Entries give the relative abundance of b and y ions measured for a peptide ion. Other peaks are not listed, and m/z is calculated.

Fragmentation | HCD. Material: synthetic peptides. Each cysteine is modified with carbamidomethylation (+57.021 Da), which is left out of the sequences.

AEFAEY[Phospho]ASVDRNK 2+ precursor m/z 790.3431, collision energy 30
m=147.11 i=160 <y1>
m=201.09 i=500 <b2>
m=348.16 i=470 <b3>
m=417.26 i=120 <y3>
m=532.28 i=130 <y4>
m=581.25 i=140 <y9++>
m=616.77 i=509 <y10++>
m=631.35 i=90 <y5>
m=690.30 i=999 <y11++>
m=718.38 i=250 <y6>
m=789.42 i=430 <y7>
m=1032.45 i=549 <y8>
m=1161.49 i=150 <y9>
m=1232.53 i=390 <y10>

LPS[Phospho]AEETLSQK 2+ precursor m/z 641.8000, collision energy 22
m=147.11 i=60 <y1>
m=211.14 i=90 <b2>
m=275.17 i=30 <y2>
m=362.20 i=110 <y3>
m=378.14 i=60 <b3>
m=475.29 i=30 <y4>
m=576.34 i=50 <y5>
m=578.22 i=40 <b5>
m=585.26 i=999 <y10++>
m=705.38 i=80 <y6>
m=707.26 i=60 <b6>
m=834.42 i=40 <y7>
m=905.46 i=70 <y8>
m=1072.46 i=80 <y9>
m=1136.49 i=30 <b10>

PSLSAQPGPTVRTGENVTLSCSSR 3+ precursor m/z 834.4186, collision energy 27
m=185.09 i=61 <b2>
m=298.18 i=40 <b3>
m=385.21 i=40 <b4>
m=456.25 i=30 <b5>
m=584.30 i=141 <b6>
m=733.85 i=10 <y13++>
m=810.38 i=20 <y7>
m=835.43 i=172 <b9>
m=882.44 i=30 <y16++>
m=910.95 i=50 <y17++>
m=959.48 i=999 <y18++>
m=1023.49 i=131 <y9>
m=1059.02 i=111 <y20++>
m=1102.54 i=151 <y21++>
m=1159.08 i=61 <y22++>
m=1202.60 i=61 <y23++>